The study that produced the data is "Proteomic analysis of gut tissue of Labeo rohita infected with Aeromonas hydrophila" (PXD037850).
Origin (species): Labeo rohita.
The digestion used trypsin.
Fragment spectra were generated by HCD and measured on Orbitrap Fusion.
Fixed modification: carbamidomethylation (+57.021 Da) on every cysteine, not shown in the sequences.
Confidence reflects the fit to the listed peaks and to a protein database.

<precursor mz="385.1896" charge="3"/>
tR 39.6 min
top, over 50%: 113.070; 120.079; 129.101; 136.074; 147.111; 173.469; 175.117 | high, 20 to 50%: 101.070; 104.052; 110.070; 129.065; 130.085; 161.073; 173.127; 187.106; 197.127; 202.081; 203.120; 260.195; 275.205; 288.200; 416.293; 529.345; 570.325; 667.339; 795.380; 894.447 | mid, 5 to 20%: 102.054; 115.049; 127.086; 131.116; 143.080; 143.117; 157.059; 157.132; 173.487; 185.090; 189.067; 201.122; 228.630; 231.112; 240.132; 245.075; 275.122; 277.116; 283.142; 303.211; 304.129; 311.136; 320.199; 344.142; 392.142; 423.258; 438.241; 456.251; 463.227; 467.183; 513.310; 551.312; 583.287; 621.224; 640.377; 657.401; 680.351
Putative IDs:
1. AGMVDEFEKK (0.99)
Elemental formula: C50H80N12O17S; Monoisotopic mass: 1152.5485 Da; Mass error: -1.3 ppm; Share of listed intensity explained: 35%; Bonds covered: 7 of 9; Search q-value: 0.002; Protein match: ATP synthase subunit mitochondrial-like protein (ROHU_020031, A0A498LBS5); Residues: 99-108; Taxon: Labeo rohita; Measured neutral mass: 1152.547 Da; Stretches of unproven order: A1-G2, F7-E8
Fragment ions: y1-H2O 129.101 | imm. F 120.079 | y1 147.111 | y1-NH3 130.085 | y6 795.380 | y2 275.205 | imm. M 104.052 | y7 894.447 | b2 129.065 | a2 101.070 | imm. E 102.054 | y4 551.312 | internal VDE 344.142 | internal DEF 392.142 | y5 680.351